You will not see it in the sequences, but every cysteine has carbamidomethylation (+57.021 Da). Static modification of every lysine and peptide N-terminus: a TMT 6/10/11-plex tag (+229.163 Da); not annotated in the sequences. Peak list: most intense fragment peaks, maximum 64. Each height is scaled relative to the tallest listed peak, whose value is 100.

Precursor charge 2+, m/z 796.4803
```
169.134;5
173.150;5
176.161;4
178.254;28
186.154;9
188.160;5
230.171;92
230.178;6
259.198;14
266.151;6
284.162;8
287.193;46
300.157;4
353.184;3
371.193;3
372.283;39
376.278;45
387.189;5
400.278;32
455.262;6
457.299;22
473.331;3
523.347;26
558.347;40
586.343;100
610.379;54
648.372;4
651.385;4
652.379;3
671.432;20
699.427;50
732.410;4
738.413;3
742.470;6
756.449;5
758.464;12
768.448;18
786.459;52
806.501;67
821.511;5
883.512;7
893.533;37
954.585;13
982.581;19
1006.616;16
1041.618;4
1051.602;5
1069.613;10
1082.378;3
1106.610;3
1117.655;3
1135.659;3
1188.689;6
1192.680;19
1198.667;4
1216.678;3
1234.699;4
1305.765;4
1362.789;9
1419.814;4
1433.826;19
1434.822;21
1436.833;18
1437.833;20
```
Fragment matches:
y_1 +K	376.278
y_2 +F	523.347
y_3 +S	610.379
y_5 +PV	806.501
y_6 +S	893.533
y_7 +I	1006.616
y_8 +E	1135.659
y_9 +G	1192.680
y_10 +I	1305.765
b_1 +G	287.193
b_2 +I	400.278
b_3 +G	457.299
b_4 +E	586.343
b_5 +I	699.427
b_6 +S	786.459
b_7 +P	883.512
b_8 +V	982.581
b_9 +S	1069.613
b_10 +F	1216.678
y_8-H2O	1117.655
b_6-H2O	768.448
b_9-H2O	1051.602
b_10-H2O	1198.667
a_1	259.198
a_2	372.283
a_4	558.347
a_5	671.432
a_6	758.464
a_8	954.585
a_9	1041.618
a_10	1188.689
int. SPV-H2O	266.151
int. SPV	284.162
int. IGE	300.157
int. SPVS	371.193
int. GEIS	387.189
cleaved tag	230.171
Candidate peptides:
#1 GIGEISPVSFK (99%)
Chemical formula: C68[13C]8H124N14[15N]2O20
Error: +4.6 ppm
Share of listed intensity explained: 81%
Backbone bonds with an ion: 10 of 10
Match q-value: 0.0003
Observed mass: 1590.946 Da
Peptide ends: one end was not made by the enzyme
Order not shown by the fragments: none

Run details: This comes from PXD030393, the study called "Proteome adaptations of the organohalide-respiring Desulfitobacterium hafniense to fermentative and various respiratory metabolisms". Organism of origin: Desulfitobacterium hafniense DCB-2. Conditions of this sample: strain: DCB-2; material: cells; extract: OFF-Gel peptide fraction; fraction: 06. The digestion used trypsin. Instrument: Orbitrap Fusion Lumos, HCD.